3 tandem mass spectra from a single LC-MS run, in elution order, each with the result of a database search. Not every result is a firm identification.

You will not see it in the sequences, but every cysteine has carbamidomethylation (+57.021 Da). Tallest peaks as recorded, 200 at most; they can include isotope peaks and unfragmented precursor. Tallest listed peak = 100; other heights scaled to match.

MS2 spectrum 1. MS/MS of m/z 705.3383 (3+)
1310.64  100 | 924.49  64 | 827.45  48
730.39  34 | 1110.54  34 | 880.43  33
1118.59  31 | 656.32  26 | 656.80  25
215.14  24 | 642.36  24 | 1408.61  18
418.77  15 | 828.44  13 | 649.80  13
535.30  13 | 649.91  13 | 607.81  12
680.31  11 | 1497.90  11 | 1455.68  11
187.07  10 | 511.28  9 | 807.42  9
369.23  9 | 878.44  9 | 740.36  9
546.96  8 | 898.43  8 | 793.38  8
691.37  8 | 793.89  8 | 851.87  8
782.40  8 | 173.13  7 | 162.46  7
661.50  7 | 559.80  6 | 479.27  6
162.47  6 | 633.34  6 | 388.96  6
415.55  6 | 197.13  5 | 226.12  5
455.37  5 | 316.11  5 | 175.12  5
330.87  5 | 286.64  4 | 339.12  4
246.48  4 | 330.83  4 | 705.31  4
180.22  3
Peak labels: 175.12 y1, 215.14 a2, 511.28 y9++, 559.80 y10++, 633.34 y5, 730.39 y6, 827.45 y7, 898.43 b9-H3PO4, 924.49 y8, 1118.59 y10
Suggested sequence: EIGQGSRST(ph)PPPPPPPTYR
Est. probability: 45%
Alternatives: EIGQGS(ph)RSTPPPPPPPTYR 25%; EIGQGSRS(ph)TPPPPPPPTYR 20%

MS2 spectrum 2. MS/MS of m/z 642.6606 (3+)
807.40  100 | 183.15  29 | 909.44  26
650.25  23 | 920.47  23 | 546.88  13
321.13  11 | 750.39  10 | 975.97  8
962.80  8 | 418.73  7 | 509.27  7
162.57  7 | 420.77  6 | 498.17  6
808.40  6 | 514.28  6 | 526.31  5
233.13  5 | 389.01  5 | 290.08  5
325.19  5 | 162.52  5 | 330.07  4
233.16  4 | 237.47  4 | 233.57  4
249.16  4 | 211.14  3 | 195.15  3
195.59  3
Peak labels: 183.15 int(LP-CO), 211.14 int(LP), 233.13 a2, 325.19 int(PIGG), 509.27 y10++, 750.39 y7, 807.40 y8, 808.40 y8 isotope, 909.44 b7, 920.47 y9
Suggested sequence: M(ox)LDKEYLPIGGLGDFNK
Est. probability: 90%
Molecular formula: C87H136N20O27S | Calculated mass: 1924.9605 Da

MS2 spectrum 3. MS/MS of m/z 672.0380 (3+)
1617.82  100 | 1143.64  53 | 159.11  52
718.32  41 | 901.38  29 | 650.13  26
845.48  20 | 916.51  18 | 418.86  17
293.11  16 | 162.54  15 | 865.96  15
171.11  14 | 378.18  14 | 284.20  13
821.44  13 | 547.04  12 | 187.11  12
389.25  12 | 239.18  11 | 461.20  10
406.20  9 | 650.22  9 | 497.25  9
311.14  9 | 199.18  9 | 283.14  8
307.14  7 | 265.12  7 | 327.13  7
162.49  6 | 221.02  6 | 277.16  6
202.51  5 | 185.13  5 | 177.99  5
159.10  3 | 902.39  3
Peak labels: 171.11 b2, 284.20 b3, 389.25 y3, 845.48 y7, 865.96 y17++, 916.51 y8, 1143.64 y11, 1617.82 y16
Suggested sequence: VAIICGSGLGGLADLLDNKK
Est. probability: 90%
Molecular formula: C87H152N24O28S | Calculated mass: 2013.0929 Da

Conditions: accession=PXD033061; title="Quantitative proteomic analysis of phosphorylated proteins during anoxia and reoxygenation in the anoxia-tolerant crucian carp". The sample was taken from Carassius carassius. The protein sample was treated with trypsin for digestion. The instrument used was Q Exactive.